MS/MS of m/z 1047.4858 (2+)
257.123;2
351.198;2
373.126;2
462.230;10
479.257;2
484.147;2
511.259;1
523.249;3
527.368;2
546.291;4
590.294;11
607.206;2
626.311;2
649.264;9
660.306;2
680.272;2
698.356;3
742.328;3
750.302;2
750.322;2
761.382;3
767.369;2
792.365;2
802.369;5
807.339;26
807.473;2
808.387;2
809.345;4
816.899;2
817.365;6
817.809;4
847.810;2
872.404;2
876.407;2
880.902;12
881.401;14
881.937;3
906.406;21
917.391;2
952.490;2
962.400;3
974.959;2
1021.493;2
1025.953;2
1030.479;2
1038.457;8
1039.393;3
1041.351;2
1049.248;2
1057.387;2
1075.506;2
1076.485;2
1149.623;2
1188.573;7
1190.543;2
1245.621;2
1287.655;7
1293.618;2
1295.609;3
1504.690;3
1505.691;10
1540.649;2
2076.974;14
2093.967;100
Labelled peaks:
462.23  b3+
590.29  b4+
649.26  y5+
698.36  int. PDC[Carbamidomethyl]LLV
750.32  y6+
802.37  b6+
807.34  y7+
872.40  y15-NH3++
880.90  y15++
881.40  y15++ 13C
906.41  y8+
962.40  b7+
1075.51  b8+
1188.57  b9+
1287.66  b10+
1504.69  y13+
2093.97  prec+
Interpretation: [Carbamidomethyl]-YLQQPDC[Carbamidomethyl]LLVGTNMDNR (leaning)
Precursor neutral mass: 2092.957 Da

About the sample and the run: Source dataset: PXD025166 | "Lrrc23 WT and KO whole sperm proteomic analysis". Sample species: Mus musculus. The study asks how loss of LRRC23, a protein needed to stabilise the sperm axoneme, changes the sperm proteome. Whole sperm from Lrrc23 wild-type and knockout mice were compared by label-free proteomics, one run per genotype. Sample conditions: material: sperm; genotype: wild type; extract: urea lysate, trypsin digest. The peptides result from digestion with trypsin. Acquired on timsTOF Pro.